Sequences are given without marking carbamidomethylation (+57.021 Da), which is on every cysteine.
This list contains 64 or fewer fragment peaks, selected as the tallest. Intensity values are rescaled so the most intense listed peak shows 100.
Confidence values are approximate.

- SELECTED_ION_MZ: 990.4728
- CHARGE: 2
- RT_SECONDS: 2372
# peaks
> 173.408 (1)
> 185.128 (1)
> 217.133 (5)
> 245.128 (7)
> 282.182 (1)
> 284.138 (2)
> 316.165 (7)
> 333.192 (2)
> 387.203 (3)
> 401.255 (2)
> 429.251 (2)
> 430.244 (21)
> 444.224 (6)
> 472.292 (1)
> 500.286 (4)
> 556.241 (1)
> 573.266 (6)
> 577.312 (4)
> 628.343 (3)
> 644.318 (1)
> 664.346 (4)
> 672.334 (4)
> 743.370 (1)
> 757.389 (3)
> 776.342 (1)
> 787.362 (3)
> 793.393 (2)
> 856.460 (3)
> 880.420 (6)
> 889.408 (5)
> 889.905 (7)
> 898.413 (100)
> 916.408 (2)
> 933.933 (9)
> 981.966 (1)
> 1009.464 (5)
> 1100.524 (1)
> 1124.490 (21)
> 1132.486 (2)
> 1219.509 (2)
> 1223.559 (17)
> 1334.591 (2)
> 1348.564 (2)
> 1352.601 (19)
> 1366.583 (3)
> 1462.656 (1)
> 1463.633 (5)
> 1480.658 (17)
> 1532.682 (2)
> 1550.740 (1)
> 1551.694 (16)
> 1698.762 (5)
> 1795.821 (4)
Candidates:
* IAPFAQEVDESESFPWK (0.99)
Calculated mass: 1978.9313 Da
Precursor mass error: -0.1 ppm
Explained intensity: 94%
Bonds covered: 15 of 16
Protein: Acyl-CoA dehydrogenase (acdA3, A0A0D8FWK1)
Residues: 45-61
Protein's organism: Ferrimicrobium acidiphilum
Measured neutral mass: 1978.931 Da
Order taken from the database: W16-K17
Peak labels: y15++ (898.413) | y9 (1124.490) | y3 (430.244) | y11 (1352.601) | y10 (1223.559) | y12 (1480.658) | y13 (1551.694) | y16++ (933.933) | y2-NH3 (316.165) | y15-NH3++ (889.905) | internal PF (245.128) | y7 (880.420) | internal PFAQ (444.224) | internal PFAQE (573.266) | y12-NH3 (1463.633) | y15-H2O++ (889.408) | y14 (1698.762) | internal PF-CO (217.133) | y8 (1009.464) | y5 (664.346) | y15 (1795.821) | b5 (500.286) | y4 (577.312) | internal PFAQEV (672.334) | b7 (757.389) | b8 (856.460) | b6 (628.343) | internal APFA (387.203) | y6 (793.393) | internal PW (284.138) | y2 (333.192) | b4 (429.251) | b14-H2O (1532.682) | a4 (401.255) | y11-H2O (1334.591) | y12-H2O (1462.656) | precursor-NH3++ (981.966) | b10 (1100.524) | a5 (472.292) | b2 (185.128) | b3 (282.182)

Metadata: Organism: Ferrimicrobium acidiphilum DSM 19497. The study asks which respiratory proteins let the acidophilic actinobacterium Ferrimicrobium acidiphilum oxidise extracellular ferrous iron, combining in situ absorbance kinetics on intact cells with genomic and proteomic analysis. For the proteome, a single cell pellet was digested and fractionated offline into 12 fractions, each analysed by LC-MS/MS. Sample details: strain: DSM 19497; material: cells. Enzymatic digestion was performed using trypsin. For these measurements the instrument was Orbitrap Fusion and fragmentation was done by HCD.